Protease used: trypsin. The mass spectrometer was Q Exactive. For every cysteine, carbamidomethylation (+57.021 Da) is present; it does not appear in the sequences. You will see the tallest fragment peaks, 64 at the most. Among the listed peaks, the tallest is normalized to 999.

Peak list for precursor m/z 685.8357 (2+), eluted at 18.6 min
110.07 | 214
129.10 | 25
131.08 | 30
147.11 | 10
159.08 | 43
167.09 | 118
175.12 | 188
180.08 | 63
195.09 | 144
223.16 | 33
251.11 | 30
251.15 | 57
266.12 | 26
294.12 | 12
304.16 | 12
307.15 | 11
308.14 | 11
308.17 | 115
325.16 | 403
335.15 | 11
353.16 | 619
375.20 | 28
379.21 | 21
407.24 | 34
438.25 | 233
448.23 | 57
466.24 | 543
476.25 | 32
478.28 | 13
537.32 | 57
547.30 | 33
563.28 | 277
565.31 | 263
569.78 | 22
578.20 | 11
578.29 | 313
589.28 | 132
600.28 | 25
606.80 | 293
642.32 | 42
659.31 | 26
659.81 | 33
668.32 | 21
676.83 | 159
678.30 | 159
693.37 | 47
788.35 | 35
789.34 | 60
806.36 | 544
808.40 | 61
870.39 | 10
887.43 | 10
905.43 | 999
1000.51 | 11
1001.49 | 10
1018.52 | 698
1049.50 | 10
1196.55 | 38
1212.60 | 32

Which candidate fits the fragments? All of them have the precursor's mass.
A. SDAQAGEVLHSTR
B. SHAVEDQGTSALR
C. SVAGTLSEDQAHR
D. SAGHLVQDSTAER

D
The b and y ions that match come to 3 for A, 3 for B, 3 for C and 20 for D.

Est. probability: 99%
Fragment ions: imm. H at 110.07 | a2 at 131.08 | b2 at 159.08 | GH-CO internal at 167.09 | y1 at 175.12 | GH internal at 195.09 | HL-CO internal at 223.16 | HL internal at 251.15 | AGH internal at 266.12 | y2 at 304.16 | GHL internal at 308.17 | a4 at 325.16 | b4-H2O at 335.15 | b4 at 353.16 | y3 at 375.20 | AGHL internal at 379.21 | GHLV internal at 407.24 | a5 at 438.25 | b5-H2O at 448.23 | b5 at 466.24 | y4 at 476.25 | HLVQ internal at 478.28 | a6 at 537.32 | b6-H2O at 547.30 | y5 at 563.28 | b6 at 565.31 | y10²⁺ at 578.29 | y11²⁺ at 606.80 | y12²⁺ at 642.32 | parent-H2O²⁺ at 676.83 | y6 at 678.30 | b7 at 693.37 | y7-H2O at 788.35 | y7-NH3 at 789.34 | y7 at 806.36 | b8 at 808.40 | y8-H2O at 887.43 | y8 at 905.43 | y9-H2O at 1000.51 | y9-NH3 at 1001.49 | y9 at 1018.52 | b11-H2O at 1049.50 | b12 at 1196.55 | y11 at 1212.60